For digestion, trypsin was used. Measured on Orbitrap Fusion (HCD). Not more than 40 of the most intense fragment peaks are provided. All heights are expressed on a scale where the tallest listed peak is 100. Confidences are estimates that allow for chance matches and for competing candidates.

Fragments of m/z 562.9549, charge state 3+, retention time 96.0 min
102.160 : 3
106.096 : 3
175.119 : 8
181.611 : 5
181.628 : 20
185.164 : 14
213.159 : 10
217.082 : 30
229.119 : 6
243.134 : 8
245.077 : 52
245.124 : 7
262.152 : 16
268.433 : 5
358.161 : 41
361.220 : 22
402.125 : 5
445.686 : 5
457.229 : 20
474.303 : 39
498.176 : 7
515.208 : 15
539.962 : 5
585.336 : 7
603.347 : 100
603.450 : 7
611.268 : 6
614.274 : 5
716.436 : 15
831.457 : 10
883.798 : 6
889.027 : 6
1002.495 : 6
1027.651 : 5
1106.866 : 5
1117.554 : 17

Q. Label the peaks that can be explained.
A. 175.119 y1 +R; 262.152 y2 +S; 361.220 y3 +V; 474.303 y4 +L; 603.347 y5 +E; 716.436 y6 +I; 831.457 y7 +D; 1117.554 y10 +DGN; 245.077 b2 +DE; 358.161 b3 +I; 457.229 b4 +V; 245.124 y2-NH3; 585.336 y5-H2O; 217.082 a2; 185.164 internal IV-CO; 213.159 internal IV; 229.119 internal LD; 243.134 internal EI; 402.125 internal DGND

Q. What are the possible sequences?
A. DEIVLDGNDIELVSR
Confidence: 0.99

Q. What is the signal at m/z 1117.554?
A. m/z 1117.554 = y10; the last 10 residues (DGNDIELVSR), charge 1+.

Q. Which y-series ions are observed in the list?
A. y1, y2, y3, y4, y5, y6, y7 and y10.

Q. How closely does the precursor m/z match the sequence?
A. Calculated m/z 562.9563 implies an error of -2.6 ppm.